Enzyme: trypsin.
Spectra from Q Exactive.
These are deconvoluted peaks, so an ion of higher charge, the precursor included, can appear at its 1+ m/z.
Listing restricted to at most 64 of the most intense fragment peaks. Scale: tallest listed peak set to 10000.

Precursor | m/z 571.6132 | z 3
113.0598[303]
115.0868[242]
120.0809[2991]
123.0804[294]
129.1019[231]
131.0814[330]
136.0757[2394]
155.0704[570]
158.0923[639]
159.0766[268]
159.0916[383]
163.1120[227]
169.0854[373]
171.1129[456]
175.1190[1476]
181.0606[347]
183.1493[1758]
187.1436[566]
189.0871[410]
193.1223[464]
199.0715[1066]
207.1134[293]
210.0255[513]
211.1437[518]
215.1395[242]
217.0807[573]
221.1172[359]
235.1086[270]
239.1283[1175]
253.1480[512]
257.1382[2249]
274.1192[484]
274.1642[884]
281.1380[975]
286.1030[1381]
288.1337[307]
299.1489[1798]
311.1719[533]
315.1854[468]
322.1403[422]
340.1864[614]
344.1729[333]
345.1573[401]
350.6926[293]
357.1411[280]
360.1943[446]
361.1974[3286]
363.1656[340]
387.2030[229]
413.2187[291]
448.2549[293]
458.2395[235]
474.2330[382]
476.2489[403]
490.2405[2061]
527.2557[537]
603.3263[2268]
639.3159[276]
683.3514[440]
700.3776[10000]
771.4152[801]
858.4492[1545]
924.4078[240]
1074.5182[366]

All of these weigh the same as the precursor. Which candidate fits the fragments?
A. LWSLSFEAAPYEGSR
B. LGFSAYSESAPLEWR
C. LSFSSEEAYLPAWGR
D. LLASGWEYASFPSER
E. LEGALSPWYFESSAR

Choice B, LGFSAYSESAPLEWR. The number of matched b and y ions is 2 for A, 12 for B, 1 for C, 1 for D and 1 for E.

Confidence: firm
Ion assignments:
imm(F) 120.0809
internal SA-28 131.0814
imm(Y) 136.0757
y1-17 158.0923
internal SA 159.0766
imm(W) 159.0916
b2 171.1129
y1 175.1190
internal PL-28 183.1493
internal SE-28 189.0871
internal SE-18 199.0715
internal FS-28 207.1134
internal PL 211.1437
internal SE 217.0807
internal FS 235.1086
internal SAY 322.1403
internal PLE 340.1864
y2-17 344.1729
y5^2 350.6926
y2 361.1974
internal GFSA 363.1656
b4-18 387.2030
a5 448.2549
b5-18 458.2395
b5 476.2489
y3 490.2405
y4 603.3263
b6 639.3159
y5-17 683.3514
y5 700.3776
y6 771.4152
y7 858.4492
b9-18 924.4078
y9 1074.5182